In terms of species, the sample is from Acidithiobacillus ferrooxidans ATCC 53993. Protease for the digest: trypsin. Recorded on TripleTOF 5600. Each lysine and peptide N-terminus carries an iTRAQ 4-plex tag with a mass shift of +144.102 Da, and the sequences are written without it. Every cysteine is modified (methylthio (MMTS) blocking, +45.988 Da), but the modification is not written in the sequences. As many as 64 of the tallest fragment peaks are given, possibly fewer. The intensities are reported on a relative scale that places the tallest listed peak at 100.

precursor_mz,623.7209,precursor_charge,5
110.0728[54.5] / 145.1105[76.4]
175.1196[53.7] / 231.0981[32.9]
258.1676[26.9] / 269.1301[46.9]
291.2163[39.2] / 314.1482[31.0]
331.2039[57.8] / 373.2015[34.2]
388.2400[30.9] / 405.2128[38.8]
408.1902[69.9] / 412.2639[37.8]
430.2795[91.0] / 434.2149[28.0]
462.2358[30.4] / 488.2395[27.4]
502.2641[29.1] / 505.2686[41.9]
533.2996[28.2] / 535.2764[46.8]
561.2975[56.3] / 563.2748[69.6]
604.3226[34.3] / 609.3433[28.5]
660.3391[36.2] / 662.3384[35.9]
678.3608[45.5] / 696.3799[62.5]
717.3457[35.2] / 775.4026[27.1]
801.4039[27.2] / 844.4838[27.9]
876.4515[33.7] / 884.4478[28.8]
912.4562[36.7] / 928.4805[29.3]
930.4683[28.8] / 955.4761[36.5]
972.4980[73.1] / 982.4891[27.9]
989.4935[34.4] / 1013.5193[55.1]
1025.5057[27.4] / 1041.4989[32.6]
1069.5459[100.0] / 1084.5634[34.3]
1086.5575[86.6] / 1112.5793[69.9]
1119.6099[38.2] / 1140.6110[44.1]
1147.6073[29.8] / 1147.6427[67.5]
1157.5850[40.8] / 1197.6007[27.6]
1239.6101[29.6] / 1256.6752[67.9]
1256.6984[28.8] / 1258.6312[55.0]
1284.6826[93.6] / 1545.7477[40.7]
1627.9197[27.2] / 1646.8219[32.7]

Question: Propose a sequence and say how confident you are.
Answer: VSVMSTLREHALTGTETAPGNRVTGTER
Assignment confidence: secure
Alternative assignments: none in contention

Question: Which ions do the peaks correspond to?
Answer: {"y1": 175.1196, "y3": 405.2128, "y4": 462.2358, "y5": 563.2748, "y6": 662.3384, "y9": 989.4935, "y10": 1086.5575, "y11": 1157.5850, "y12": 1258.6312, "y15": 1545.7477, "y16": 1646.8219, "b2": 331.2039, "b3": 430.2795, "b9": 1147.6427, "b10": 1284.6826, "b11++": 678.3608, "y7-NH3": 801.4039, "y9-NH3": 972.4980, "y10-NH3": 1069.5459, "y10-NH3++": 535.2764, "b3-H2O": 412.2639, "b7-H2O": 844.4838, "a10": 1256.6752, "internal TE": 231.0981, "Imm-H": 110.0728}